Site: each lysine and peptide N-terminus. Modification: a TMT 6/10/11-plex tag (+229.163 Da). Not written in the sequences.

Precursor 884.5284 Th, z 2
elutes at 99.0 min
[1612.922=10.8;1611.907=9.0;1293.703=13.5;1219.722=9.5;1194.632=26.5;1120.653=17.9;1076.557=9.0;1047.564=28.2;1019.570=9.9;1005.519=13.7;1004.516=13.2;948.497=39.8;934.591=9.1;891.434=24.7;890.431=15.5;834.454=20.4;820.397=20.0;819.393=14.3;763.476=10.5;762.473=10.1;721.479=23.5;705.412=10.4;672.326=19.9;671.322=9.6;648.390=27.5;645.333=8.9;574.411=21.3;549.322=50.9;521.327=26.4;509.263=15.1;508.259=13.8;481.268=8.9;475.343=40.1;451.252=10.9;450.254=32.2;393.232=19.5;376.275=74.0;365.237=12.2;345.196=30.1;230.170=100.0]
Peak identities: {"y(1)+ +K": 376.275, "y(2)+ +V": 475.343, "y(3)+ +V": 574.411, "y(4)+ +F": 721.479, "y(6)+ +NV": 934.591, "y(8)+ +GE": 1120.653, "y(9)+ +V": 1219.722, "b(1)+ +Y": 393.232, "b(2)+ +G": 450.254, "b(3)+ +V": 549.322, "b(4)+ +V": 648.390, "b(5)+ +G": 705.412, "b(6)+ +E": 834.454, "b(7)+ +N": 948.497, "b(8)+ +V": 1047.564, "b(9)+ +F": 1194.632, "b(10)+ +V": 1293.703, "a(1)+": 365.237, "a(3)+": 521.327, "a(8)+": 1019.570, "tag ion": 230.170}
Peptide: YGVVGENVFVVK (good, 90%)
Formula: C78[13C]8H136N16[15N]2O21; Precursor error: +4.9 ppm; Cleavages seen: 11 of 11; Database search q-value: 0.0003; Protein match: alpha-glucosidase (Mal-A7, A1Z7F2); Position in protein: 512-523; Protein's organism: Drosophila melanogaster

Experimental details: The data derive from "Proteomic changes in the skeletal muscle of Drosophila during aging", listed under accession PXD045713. Sample: Drosophila melanogaster. Digestion enzyme: trypsin. Acquisition details: instrument Orbitrap Fusion, fragmentation HCD.